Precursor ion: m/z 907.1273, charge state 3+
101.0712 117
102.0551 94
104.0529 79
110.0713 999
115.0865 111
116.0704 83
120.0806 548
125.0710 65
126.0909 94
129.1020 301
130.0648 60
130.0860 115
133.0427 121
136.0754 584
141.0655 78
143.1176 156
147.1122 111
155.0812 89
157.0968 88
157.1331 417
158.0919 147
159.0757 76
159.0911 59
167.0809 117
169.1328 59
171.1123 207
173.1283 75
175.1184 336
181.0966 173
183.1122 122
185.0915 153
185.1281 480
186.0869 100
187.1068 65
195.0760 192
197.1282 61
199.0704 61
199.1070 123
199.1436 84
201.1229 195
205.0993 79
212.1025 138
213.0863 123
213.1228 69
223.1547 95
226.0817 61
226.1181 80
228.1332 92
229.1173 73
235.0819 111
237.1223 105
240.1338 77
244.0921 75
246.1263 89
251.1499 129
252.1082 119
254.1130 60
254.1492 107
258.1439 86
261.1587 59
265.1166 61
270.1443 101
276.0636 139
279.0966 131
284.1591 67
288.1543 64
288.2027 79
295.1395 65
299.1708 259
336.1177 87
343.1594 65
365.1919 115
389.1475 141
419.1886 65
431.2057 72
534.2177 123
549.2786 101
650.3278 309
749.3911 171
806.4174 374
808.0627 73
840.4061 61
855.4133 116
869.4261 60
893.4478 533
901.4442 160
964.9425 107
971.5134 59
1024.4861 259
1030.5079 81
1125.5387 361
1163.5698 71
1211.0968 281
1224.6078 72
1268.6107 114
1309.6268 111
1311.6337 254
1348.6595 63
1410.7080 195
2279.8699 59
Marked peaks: {"175.12": "y1", "288.20": "y2", "549.28": "y4", "650.33": "y5", "749.39": "y6", "806.42": "y7", "893.45": "y8", "1024.49": "y9", "1125.54": "y10", "1224.61": "y11", "1311.63": "y12", "1410.71": "y13", "1030.51": "y19^2", "1211.10": "y22^2", "869.43": "y24^3", "185.13": "b2", "299.17": "b3", "158.09": "y1-17", "431.21": "y3-17", "157.13": "a2", "901.44": "prec-17^3", "129.10": "GV-28 internal", "157.10": "GV internal", "171.11": "PT-28 internal", "173.13": "VT-28 internal", "181.10": "PT-18 internal", "183.11": "VT-18 internal", "186.09": "AN internal", "187.11": "VS internal", "199.11": "PT internal", "201.12": "VT internal", "212.10": "NP internal", "223.15": "HL-28 internal", "228.13": "LN internal", "229.12": "DL internal", "237.12": "TY-28 internal", "240.13": "GVT-18 internal", "251.15": "HL internal", "252.11": "NH internal", "258.14": "GVT internal", "265.12": "TY internal", "270.14": "SVT-18 internal", "288.15": "SVT internal", "336.12": "YGD internal", "343.16": "DLN internal", "365.19": "LNH internal", "419.19": "PTYG internal", "534.22": "PTYGD internal", "104.05": "M immonium", "110.07": "H immonium", "133.04": "C(cam) immonium", "136.08": "Y immonium"}
Call: LANPTYGDLNHLVSVTMSGVTTC[Carbamidomethyl]LR
Match confidence: confident, 99%
Formula: C116H191N33O38S2; Calculated monoisotopic mass: 2718.3469 Da; Mass error: +4.8 ppm; Backbone bonds with an ion: 16 of 24; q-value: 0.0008; Residues whose order the peaks leave open: P4-Y6, G7-L12, T22-C23

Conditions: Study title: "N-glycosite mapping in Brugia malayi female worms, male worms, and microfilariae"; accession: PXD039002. This one is from Brugia malayi. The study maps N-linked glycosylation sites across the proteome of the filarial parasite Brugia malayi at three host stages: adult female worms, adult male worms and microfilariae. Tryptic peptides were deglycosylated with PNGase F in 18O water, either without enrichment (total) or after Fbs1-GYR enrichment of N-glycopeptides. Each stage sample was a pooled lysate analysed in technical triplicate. Sample details: material: microfilariae; time: microfilariae; treatment: PNGase F deglycosylation in 18O water; extract: total tryptic peptides (no enrichment). Peptides were generated by digestion with trypsin. Fragmentation: HCD; instrument: Q Exactive.